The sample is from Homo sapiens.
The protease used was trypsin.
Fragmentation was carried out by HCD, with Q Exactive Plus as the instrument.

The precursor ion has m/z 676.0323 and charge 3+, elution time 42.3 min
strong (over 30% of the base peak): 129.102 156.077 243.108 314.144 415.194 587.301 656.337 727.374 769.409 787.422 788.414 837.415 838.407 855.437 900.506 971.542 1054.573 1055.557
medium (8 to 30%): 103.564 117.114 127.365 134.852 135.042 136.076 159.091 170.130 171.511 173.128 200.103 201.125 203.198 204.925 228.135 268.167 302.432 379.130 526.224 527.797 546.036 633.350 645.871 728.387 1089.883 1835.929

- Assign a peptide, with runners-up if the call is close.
  LSKEETVLATVQALQTASH, near certain

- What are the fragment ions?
  156.077 -> y1, 243.108 -> y2, 314.144 -> y3, 415.194 -> y4, 656.337 -> y6, 727.374 -> y7, 855.437 -> y8, 1055.557 -> y10, 201.125 -> b2, 587.301 -> b5, 787.422 -> b7, 900.506 -> b8, 971.542 -> b9, 526.224 -> y5-NH3, 837.415 -> y8-H2O, 838.407 -> y8-NH3, 769.409 -> b7-H2O, 1054.573 -> b10-H2O, 527.797 -> b10-H2O²⁺, 173.128 -> a2, 200.103 -> internal-QA, 228.135 -> internal-VQ